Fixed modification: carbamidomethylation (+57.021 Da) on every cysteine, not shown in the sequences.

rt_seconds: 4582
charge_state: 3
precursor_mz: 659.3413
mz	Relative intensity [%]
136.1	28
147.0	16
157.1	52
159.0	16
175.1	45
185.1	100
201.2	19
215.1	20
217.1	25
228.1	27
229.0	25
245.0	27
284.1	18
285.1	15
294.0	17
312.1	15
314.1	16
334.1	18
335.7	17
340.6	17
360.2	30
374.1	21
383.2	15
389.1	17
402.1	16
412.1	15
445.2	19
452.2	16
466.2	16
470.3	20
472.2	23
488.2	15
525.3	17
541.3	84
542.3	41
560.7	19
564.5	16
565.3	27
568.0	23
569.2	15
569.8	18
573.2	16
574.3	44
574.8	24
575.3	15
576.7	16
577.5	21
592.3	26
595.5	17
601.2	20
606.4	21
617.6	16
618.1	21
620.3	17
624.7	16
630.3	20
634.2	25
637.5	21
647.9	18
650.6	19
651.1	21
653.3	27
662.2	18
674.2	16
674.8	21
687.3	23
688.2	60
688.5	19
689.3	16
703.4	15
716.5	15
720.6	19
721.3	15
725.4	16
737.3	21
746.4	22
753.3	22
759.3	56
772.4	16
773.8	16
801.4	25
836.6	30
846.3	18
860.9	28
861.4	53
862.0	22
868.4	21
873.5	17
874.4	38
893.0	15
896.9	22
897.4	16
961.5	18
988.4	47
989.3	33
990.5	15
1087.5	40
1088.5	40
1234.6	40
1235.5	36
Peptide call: none found

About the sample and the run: 100–120 l seawater filtered on 3 µm and 0.2 µm filters; SDS/HEPES extraction, magnetic bead (SP3) cleanup, trypsin digestion; C18 nanoLC, 100-min gradient, Orbitrap Fusion DDA with ion-trap MS/MS; label-free spectral counting. Experimental condition: organism: marine plankton community; material: filtered near-surface seawater particles. Cleaved with trypsin. Mass spectrometer Orbitrap Fusion, fragmentation HCD. Expect fragment mass errors of up to 0.5 m/z.